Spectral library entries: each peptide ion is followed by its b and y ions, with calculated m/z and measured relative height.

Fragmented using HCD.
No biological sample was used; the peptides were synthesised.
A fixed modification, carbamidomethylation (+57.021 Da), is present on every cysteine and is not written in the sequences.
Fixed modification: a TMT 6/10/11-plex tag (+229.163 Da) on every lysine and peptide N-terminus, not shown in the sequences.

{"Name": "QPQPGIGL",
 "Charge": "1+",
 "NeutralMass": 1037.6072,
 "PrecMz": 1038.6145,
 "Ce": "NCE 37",
 "Mz": [189.123, 302.207, 358.229, 359.229, 455.282, 456.282, 583.340, 681.393, 737.414, 850.498],
 "i": [50, 50, 1000, 20, 150, 530, 330, 20, 80, 20],
 "assignment": ["y2", "y3", "b1", "y4", "b2", "y5", "b3", "y7", "b5", "b6"]}

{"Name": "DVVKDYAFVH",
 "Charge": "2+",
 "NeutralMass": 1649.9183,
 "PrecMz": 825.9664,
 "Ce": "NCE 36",
 "Mz": [156.077, 255.145, 345.197, 402.214, 444.266, 473.251, 508.313, 543.334, 589.845, 625.363, 636.314, 698.897, 748.432, 900.592, 1015.619, 1108.599, 1178.682, 1249.719, 1396.788, 1495.856],
 "i": [1000, 170, 160, 50, 100, 20, 600, 100, 310, 800, 90, 760, 250, 60, 210, 20, 80, 140, 130, 50],
 "assignment": ["y1", "y2", "b1", "y3", "b2", "y4", "b5 2+", "b3", "b6 2+", "b7 2+", "y5", "b8 2+", "b9 2+", "b4", "b5", "y7", "b6", "b7", "b8", "b9"]}

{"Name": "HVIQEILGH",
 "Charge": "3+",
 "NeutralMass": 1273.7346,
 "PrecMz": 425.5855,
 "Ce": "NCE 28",
 "Mz": [156.077, 184.118, 213.098, 233.652, 290.194, 326.182, 354.224, 367.229, 405.229, 418.745, 439.266, 466.298, 475.287, 560.340, 568.309, 579.382, 696.367, 707.440, 809.452, 836.483, 949.567],
 "i": [740, 30, 310, 90, 50, 240, 130, 680, 10, 180, 150, 1000, 30, 320, 180, 380, 150, 40, 30, 90, 20],
 "assignment": ["y1", "b1 2+", "y2", "b2 2+", "b3 2+", "y3", "b4 2+", "b1", "y7 2+", "b5 2+", "y4", "b2", "b6 2+", "b8 2+", "y5", "b3", "y6", "b4", "y7", "b5", "b6"]}

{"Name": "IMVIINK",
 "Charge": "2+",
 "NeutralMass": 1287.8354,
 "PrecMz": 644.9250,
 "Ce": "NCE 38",
 "Mz": [343.254, 376.276, 474.295, 490.319, 573.363, 603.403, 686.447, 716.487, 799.531, 815.555, 913.574, 946.596],
 "i": [1000, 370, 900, 650, 870, 640, 670, 570, 280, 310, 80, 520],
 "assignment": ["b1", "y1", "b2", "y2", "b3", "y3", "b4", "y4", "b5", "y5", "b6", "y6"]}

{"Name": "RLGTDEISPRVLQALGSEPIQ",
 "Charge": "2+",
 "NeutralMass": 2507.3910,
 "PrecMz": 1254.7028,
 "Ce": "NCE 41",
 "Mz": [147.076, 260.160, 357.213, 386.271, 499.355, 657.424, 677.886, 772.451, 783.962, 847.991, 883.510, 901.494, 1076.600, 1101.610, 1407.795, 1736.954],
 "i": [240, 90, 210, 320, 40, 40, 120, 1000, 80, 90, 80, 160, 70, 90, 70, 70],
 "assignment": ["y1", "y2", "y3", "b1", "b2", "b4", "b10 2+", "b5", "b12 2+", "b13 2+", "b14 2+", "b6", "b18 2+", "b8", "y13", "y16"]}

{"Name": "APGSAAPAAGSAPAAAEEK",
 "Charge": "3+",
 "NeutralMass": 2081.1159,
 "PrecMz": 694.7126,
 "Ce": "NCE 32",
 "Mz": [301.207, 376.276, 472.766, 505.318, 508.285, 542.314, 551.801, 613.351, 634.361, 684.388, 699.875, 705.398, 776.435, 847.472, 852.478, 923.515, 944.525, 980.536, 1015.562, 1067.568, 1102.594, 1138.605, 1159.616, 1230.653],
 "i": [70, 190, 430, 190, 40, 20, 10, 180, 200, 1000, 30, 270, 210, 80, 100, 60, 800, 20, 40, 60, 20, 160, 40, 20],
 "assignment": ["b1", "y1", "y7 2+", "y2", "y8 2+", "b4", "y9 2+", "b5", "y3", "b6", "y13 2+", "y4", "y5", "y6", "b8", "b9", "y7", "b10", "y8", "b11", "y9", "b12", "y10", "y11"]}

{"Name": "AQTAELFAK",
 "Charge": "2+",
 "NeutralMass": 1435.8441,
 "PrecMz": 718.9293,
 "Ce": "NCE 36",
 "Mz": [301.207, 376.276, 429.266, 447.313, 530.314, 594.381, 601.351, 707.465, 730.393, 836.508, 843.477, 907.545, 990.546, 1008.593, 1061.583, 1136.651],
 "i": [830, 750, 580, 620, 390, 620, 360, 510, 1000, 300, 650, 380, 500, 340, 360, 350],
 "assignment": ["b1", "y1", "b2", "y2", "b3", "y3", "b4", "y4", "b5", "y5", "b6", "y6", "b7", "y7", "b8", "y8"]}

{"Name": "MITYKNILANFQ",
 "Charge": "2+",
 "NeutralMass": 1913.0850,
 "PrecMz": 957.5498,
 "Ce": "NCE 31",
 "Mz": [147.076, 294.145, 361.211, 408.188, 474.295, 479.225, 575.342, 592.309, 605.357, 661.899, 718.441, 738.406, 753.960, 810.981, 884.515, 1095.664, 1176.694, 1209.707, 1322.791, 1339.757, 1435.875, 1440.805, 1506.912, 1553.889, 1620.955],
 "i": [60, 130, 210, 30, 140, 30, 90, 20, 270, 560, 790, 40, 640, 1000, 490, 50, 30, 60, 70, 30, 70, 40, 40, 30, 20],
 "assignment": ["y1", "y2", "b1", "y3", "b2", "y4", "b3", "y5", "b6 2+", "b7 2+", "b8 2+", "b4", "b9 2+", "b10 2+", "b11 2+", "b5", "y8", "b6", "b7", "y9", "b8", "y10", "b9", "y11", "b10"]}

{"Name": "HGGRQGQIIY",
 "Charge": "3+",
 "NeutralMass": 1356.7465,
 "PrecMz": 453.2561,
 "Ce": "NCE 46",
 "Mz": [182.081, 184.118, 212.629, 295.165, 319.190, 367.229, 383.220, 411.730, 424.251, 467.759, 475.760, 481.272, 532.302, 637.373, 822.453, 877.489, 950.512],
 "i": [350, 70, 10, 20, 220, 150, 70, 480, 40, 50, 1000, 50, 30, 30, 70, 40, 90],
 "assignment": ["y1", "b1 2+", "b2 2+", "y2", "b4 2+", "b1", "b5 2+", "b6 2+", "b2", "y8 2+", "b7 2+", "b3", "b8 2+", "b4", "b6", "y7", "b7"]}

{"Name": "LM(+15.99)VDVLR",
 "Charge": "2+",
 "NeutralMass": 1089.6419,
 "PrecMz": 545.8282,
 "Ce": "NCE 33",
 "Mz": [175.119, 288.203, 343.254, 387.271, 490.290, 502.298, 589.358, 601.367, 704.385, 748.402, 803.453, 916.538],
 "i": [610, 30, 160, 1000, 60, 30, 20, 40, 310, 30, 140, 70],
 "assignment": ["y1", "y2", "b1", "y3", "b2", "y4", "b3", "y5", "b4", "y6", "b5", "b6"]}

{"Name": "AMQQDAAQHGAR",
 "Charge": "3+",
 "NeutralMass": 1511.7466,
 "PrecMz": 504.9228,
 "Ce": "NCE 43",
 "Mz": [175.119, 220.622, 246.156, 301.207, 303.178, 320.170, 432.248, 440.236, 560.306, 568.295, 639.332, 688.365, 710.369, 803.392, 825.396, 874.429, 945.466],
 "i": [560, 180, 60, 540, 410, 60, 1000, 480, 590, 150, 280, 90, 170, 310, 150, 100, 70],
 "assignment": ["y1", "y4 2+", "y2", "b1", "y3", "y6 2+", "b2", "y4", "b3", "y5", "y6", "b4", "y7", "b5", "y8", "b6", "b7"]}

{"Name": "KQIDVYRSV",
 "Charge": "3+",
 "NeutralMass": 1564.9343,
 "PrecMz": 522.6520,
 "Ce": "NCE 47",
 "Mz": [205.118, 294.218, 358.247, 361.219, 414.789, 472.302, 521.837, 524.283, 587.428, 603.368, 623.351, 715.487, 738.378, 851.462, 943.598, 979.521],
 "i": [50, 80, 150, 30, 50, 1000, 120, 190, 20, 50, 240, 10, 50, 20, 30, 30],
 "assignment": ["y2", "b1 2+", "b2 2+", "y3", "b3 2+", "b4 2+", "b5 2+", "y4", "b1", "b6 2+", "y5", "b2", "y6", "y7", "b4", "y8"]}